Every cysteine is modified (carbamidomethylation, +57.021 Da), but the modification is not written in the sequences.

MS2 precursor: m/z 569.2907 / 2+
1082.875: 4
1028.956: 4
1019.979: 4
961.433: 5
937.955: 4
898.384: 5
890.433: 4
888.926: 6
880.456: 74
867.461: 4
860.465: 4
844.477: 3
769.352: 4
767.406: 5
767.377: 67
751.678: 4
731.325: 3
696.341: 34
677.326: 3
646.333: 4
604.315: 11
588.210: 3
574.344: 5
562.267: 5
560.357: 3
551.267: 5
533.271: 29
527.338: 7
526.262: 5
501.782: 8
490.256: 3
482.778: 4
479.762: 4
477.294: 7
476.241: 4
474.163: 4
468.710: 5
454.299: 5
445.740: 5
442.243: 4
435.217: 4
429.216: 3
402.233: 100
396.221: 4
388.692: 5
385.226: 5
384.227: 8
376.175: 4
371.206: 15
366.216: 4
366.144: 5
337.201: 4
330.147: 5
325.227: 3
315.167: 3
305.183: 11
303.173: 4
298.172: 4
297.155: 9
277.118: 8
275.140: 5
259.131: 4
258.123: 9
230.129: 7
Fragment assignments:
305.183: y3 +TGK
402.233: y4 +P
533.271: y5 +M
696.341: y6 +Y
767.377: y7 +A
880.456: y8 +I
258.123: b2 +AW
371.206: b3 +I
442.243: b4 +A
384.227: y4-H2O
230.129: a2
330.147: MPT internal
Possible sequences:
1. AWIAYMPTGK - near certain
Modified residues: none | Calculated monoisotopic mass: 1136.5689 Da | Cleavages seen: 6 of 9 | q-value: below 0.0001 | Protein: GTP cyclohydrolase 1 (folE, Q9AAY3) | Position in protein: 114-123 | Species: Caulobacter vibrioides | Precursor neutral mass: 1136.567 Da | Stretches of unproven order: A1-W2, T8-K10

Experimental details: This sample is of Caulobacter vibrioides NA1000 origin. Conditions of this sample: strain: NA1000; material: whole cells. The digesting enzyme was trypsin. Instrument = timsTOF Pro.